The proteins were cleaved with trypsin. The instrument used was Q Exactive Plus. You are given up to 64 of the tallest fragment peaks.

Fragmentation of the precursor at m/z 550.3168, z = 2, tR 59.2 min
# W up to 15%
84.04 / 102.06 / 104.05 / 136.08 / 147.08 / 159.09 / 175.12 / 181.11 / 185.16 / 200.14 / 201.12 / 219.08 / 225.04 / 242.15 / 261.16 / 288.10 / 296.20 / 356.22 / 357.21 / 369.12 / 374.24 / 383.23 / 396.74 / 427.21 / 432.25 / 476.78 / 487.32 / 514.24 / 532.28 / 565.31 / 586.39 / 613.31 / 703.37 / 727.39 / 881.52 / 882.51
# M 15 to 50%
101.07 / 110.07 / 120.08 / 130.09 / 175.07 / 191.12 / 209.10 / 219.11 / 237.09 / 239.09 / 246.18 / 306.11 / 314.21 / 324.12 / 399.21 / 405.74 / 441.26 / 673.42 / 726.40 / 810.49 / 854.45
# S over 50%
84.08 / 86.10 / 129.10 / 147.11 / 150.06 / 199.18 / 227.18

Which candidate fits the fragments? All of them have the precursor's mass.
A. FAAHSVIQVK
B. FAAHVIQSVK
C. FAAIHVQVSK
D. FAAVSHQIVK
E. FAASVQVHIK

Choice A, FAAHSVIQVK. Count of matched b and y ions: 17 for A, 11 for B, 7 for C, 11 for D and 8 for E.

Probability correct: 0.99
Ions assigned:
immonium Q-NH3	84.04
immonium K-NH3	84.08
immonium L/I	86.10
immonium Q	101.07
immonium H	110.07
immonium F	120.08
y1-H2O+	129.10
y1-NH3+	130.09
y1+	147.11
int AH-CO	181.11
a2+	191.12
int AH	209.10
b2+	219.11
int IQ	242.15
y2+	246.18
y3-NH3+	357.21
y3+	374.24
y7-H2O++	396.74
a4+	399.21
y7++	405.74
b4+	427.21
y8-H2O++	432.25
y8++	441.26
y9++	476.78
y4+	487.32
b5+	514.24
y5+	586.39
b6+	613.31
y6+	673.42
b7+	726.40
y7+	810.49
b8+	854.45
y8+	881.52